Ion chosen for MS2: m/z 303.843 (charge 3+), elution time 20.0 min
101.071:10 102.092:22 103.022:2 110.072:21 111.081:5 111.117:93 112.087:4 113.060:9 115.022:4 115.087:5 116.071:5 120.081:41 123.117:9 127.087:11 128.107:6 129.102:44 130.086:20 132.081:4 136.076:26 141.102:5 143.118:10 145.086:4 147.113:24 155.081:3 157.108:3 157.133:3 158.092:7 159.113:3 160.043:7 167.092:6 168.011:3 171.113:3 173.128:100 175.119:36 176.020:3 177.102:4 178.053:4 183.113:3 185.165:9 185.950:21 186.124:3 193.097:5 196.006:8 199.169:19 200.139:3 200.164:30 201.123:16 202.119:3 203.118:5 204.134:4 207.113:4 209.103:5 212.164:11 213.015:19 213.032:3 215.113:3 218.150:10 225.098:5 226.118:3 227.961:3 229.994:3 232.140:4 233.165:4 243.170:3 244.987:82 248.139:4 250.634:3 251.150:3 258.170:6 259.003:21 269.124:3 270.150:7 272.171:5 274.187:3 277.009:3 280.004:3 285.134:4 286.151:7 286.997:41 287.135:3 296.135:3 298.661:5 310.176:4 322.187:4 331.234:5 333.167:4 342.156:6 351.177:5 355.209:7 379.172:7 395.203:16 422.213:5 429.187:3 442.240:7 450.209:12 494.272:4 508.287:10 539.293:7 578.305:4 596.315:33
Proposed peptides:
1) ISIGPSHAK (99%)
Molecular formula: C40H68N12O12; Calculated mass: 908.5080 Da; Bonds covered: 7 of 8; Observed mass: 908.507 Da
What each peak is:
147.11 y1
218.15 y2
355.21 y3
442.24 y4
539.29 y5
270.15 y5++
596.32 y6
298.66 y6++
201.12 b2
129.10 y1-H2O
130.09 y1-NH3
200.14 y2-H2O
578.31 y6-H2O
183.11 b2-H2O
173.13 a2
296.14 int SHA
379.17 int GPSH
110.07 imm(H)

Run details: The analysed material came from Macrostomum lignano. Sample conditions: strain: DV1; material: adhesive footprints. Digestion enzyme: trypsin. The peptide ions were fragmented by HCD; the mass spectrometer was Q Exactive.